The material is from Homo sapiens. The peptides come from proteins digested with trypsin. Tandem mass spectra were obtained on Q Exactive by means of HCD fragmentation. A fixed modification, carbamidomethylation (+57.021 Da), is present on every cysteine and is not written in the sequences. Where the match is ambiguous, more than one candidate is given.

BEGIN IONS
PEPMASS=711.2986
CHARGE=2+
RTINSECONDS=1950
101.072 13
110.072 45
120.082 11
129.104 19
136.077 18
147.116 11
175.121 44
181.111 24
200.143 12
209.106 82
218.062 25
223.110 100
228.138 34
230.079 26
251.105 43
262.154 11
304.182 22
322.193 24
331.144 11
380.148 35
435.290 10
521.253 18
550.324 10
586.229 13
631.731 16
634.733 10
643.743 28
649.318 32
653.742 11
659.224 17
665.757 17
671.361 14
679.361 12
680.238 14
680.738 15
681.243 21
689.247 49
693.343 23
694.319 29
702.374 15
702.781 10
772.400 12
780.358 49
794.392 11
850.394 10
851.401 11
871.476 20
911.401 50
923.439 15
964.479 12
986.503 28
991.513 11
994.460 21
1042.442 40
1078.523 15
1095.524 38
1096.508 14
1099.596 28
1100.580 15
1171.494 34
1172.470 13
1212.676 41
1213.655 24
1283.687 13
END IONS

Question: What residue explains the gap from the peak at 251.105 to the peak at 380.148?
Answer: The residue matching the gap of 129.043 is glutamate (E), residue mass 129.043.

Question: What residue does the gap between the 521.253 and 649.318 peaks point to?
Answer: Here the gap is 128.065, a match for glutamine (Q) with its residue mass of 128.059.

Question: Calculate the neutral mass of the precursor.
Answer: Neutral mass: 1420.583 Da; formula: (m/z − 1.00728) × 2.

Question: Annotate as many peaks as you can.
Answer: {"175.12": "y1", "262.15": "y2", "521.25": "y4", "649.32": "y5", "780.36": "y6", "911.40": "y7", "1042.44": "y8", "1171.49": "y9", "251.11": "b2", "380.15": "b3", "223.11": "a2", "702.78": "prec-NH3++", "101.07": "Q immonium", "136.08": "Y immonium"}

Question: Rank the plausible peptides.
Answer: SYEMMMQCVSR
Certainty: 0.99

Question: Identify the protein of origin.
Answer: Mitochondrial carrier homolog 1 (MTCH1, Q9NZJ7), residues 199 to 209.

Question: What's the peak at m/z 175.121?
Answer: m/z 175.121 is y1: the last residue (R), charge 1+.

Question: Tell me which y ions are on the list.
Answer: y1, y2, y4, y5, y6, y7, y8 and y9.